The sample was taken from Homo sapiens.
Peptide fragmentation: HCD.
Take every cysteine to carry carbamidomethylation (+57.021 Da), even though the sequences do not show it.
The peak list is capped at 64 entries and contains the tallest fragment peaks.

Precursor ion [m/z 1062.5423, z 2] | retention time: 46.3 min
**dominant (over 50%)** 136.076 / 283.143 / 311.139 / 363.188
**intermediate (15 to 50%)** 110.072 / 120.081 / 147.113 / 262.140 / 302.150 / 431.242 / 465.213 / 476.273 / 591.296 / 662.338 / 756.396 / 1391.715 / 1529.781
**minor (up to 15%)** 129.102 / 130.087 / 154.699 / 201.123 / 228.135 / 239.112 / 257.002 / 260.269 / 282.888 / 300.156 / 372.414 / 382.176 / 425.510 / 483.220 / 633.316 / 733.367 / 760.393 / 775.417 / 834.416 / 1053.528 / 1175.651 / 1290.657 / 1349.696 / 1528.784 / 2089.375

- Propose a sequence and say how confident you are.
  YFATIHTDSSLLLADITDK [99%]

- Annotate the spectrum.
  147.113	y1
262.140	y2
363.188	y3
476.273	y4
591.296	y5
662.338	y6
775.417	y7
1175.651	y11
1391.715	y13
1528.784	y14
311.139	b2
382.176	b3
483.220	b4
733.367	b6
834.416	b7
129.102	y1-H2O
130.087	y1-NH3
465.213	b4-H2O
283.143	a2
201.123	int. SL
239.112	int. HT
300.156	int. LAD
110.072	H immonium
120.081	F immonium
136.076	Y immonium
1529.781	y14 isotope

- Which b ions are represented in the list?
  b2, b3, b4, b6 and b7.